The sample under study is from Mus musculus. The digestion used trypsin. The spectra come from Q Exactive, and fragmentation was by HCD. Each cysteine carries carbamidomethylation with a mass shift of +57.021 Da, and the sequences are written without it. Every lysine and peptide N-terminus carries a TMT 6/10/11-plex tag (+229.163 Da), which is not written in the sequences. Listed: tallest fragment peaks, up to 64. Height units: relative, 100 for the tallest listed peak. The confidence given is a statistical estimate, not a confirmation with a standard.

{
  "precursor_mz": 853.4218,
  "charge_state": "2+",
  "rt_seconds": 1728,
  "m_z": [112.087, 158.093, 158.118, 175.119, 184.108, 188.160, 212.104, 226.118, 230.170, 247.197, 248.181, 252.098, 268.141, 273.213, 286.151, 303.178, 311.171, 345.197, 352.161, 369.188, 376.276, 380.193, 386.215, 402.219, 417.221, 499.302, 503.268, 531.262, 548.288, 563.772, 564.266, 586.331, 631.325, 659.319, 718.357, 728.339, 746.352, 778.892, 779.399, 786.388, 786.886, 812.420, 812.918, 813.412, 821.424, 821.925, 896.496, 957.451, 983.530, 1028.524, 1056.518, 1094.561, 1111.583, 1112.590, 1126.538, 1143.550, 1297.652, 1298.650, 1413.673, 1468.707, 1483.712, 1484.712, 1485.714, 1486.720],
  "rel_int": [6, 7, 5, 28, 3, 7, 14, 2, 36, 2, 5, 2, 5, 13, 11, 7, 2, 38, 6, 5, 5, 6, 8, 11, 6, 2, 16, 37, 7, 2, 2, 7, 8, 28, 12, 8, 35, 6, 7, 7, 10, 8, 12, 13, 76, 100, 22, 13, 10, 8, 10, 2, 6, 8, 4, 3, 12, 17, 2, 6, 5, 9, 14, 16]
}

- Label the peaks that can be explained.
  175.119 -> y1 +R, 303.178 -> y2 +Q, 345.197 -> b1 +D, 402.219 -> b2 +G, 531.262 -> b3 +E, 659.319 -> b4 +Q, 746.352 -> b5 +S, 957.451 -> b7 +PN, 1056.518 -> b8 +V, 1143.550 -> b9 +S, 158.093 -> y1-NH3, 286.151 -> y2-NH3, 386.215 -> y3-CH4SO, 499.302 -> y4-CH4SO, 586.331 -> y5-CH4SO, 896.496 -> y8-CH4SO, 983.530 -> y9-CH4SO, 1111.583 -> y10-CH4SO, 1297.652 -> y12-CH4SO, 728.339 -> b5-H2O, 503.268 -> a3, 631.325 -> a4, 718.357 -> a5, 1028.524 -> a8, 821.424 -> prec-CH4SO²⁺, 311.171 -> internal PNV, 112.087 -> Imm-R-NH3, 230.170 -> whole tag, 821.925 -> prec-CH4SO²⁺ 13C, 1112.590 -> y10-CH4SO 13C, 1298.650 -> y12-CH4SO 13C

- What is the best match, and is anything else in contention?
  DGEQSPNVSLM[Oxidation]QR 99%

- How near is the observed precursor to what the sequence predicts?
  The calculated value is m/z 853.4225, and the resulting error is -0.8 ppm.

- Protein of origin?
  DDB1- and CUL4-associated factor 6 (Dcaf6, Q9DC22), residues 332 to 344.